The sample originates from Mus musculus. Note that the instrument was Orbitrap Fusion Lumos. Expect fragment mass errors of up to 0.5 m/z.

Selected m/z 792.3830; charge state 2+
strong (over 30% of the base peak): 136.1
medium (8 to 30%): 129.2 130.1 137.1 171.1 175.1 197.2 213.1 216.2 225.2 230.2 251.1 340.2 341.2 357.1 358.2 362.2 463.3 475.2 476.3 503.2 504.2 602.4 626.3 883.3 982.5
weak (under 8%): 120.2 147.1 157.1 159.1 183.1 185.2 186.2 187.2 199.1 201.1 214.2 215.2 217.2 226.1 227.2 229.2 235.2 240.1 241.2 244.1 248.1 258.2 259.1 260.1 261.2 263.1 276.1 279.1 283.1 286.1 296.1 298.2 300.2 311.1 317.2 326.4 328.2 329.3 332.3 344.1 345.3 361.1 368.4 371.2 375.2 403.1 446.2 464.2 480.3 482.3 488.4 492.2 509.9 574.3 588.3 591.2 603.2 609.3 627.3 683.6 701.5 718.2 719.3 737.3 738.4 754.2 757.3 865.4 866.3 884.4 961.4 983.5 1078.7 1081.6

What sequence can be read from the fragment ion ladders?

Since the precursor at m/z 792.3830 has charge 2+, its neutral mass is 1582.751 Da.

From the C-terminus, the y series, with water plus one proton (19.018) as its origin:
y1 147.1: +128.1 = K/Q
y2 248.1: +101.0 = T
y3 362.2: +114.1 = N
y4 463.3: +101.1 = T
y5 626.3: +163.0 = Y
y7 883.3: +257.0 = possibly A + W, or E + K/Q, or R + T
y8 982.5: +99.2 = V
y9 1081.6: +99.1 = V
Subtract the last y ion from the whole peptide (MH+): 502.2 = a gap, not read here

The b series is read from the N-terminus and starts from a proton (1.007):
b2 225.2: +224.2 = possibly H + S
b3 340.2: +115.0 = D
b4 503.2: +163.0 = Y
b5 602.4: +99.2 = V
b6 701.5: +99.1 = V

Together the steps give [224.2 Da]DYVV[257.0 Da]YTNT(K/Q), with each open stretch written as its mass.

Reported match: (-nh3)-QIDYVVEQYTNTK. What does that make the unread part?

224.2: (-nh3)-QI, 224.116 by calculation
257.0: EQ, 257.101 by calculation
Its calculated mass is 1582.752 Da, and the precursor gives 1582.751.

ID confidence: very high, 99%
Fragment assignments:
129.2,y(1)-H2O
136.1,imm. Y
147.1,y(1)
197.2,a(2)
225.2,b(2)
230.2,y(2)-H2O
248.1,y(2)
340.2,b(3)
362.2,y(3)
463.3,y(4)
464.2,y(4) 13C
475.2,a(4)
503.2,b(4)
574.3,a(5)
602.4,b(5)
603.2,b(5) 13C
609.3,y(5)-NH3
626.3,y(5)
701.5,b(6)
883.3,y(7)
884.4,y(7) 13C
982.5,y(8)
983.5,y(8) 13C
1081.6,y(9)